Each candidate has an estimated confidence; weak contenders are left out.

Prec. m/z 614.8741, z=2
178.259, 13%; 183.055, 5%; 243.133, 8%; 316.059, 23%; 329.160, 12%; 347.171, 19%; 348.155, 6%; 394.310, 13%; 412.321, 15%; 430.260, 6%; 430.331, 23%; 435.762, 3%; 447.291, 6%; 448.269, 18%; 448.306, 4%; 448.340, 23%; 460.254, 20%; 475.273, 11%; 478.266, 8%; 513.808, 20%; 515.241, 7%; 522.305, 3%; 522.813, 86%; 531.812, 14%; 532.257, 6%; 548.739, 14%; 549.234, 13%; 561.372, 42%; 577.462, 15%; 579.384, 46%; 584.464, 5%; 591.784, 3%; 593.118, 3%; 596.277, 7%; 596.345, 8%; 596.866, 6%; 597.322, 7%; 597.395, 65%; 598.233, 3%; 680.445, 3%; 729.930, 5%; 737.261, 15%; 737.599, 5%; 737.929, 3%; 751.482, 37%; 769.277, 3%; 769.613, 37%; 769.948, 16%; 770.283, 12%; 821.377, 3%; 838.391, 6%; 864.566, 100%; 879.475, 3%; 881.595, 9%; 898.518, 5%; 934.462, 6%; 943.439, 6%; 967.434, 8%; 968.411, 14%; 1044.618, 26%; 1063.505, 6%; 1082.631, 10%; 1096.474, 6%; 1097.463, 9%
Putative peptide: IPRASLLLSKM (tentative, 60%) / something else (tentative, 40%)
Precursor neutral mass: 1227.734 Da
Interpreted peaks: 347.171 is y3-H2O; 348.155 is y3-NH3; 460.254 is y4-H2O; 478.266 is y4; 751.482 is b7; 864.566 is b8

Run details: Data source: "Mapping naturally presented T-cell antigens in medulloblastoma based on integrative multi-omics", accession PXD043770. This sample is of Homo sapiens origin. Recorded for this sample: material: brain tumor tissue; clinical group: medulloblastoma; extract: HLA class I immunoprecipitation (W6/32). Digestion protocol: none (no protease). Setup: Orbitrap Fusion Lumos, CID.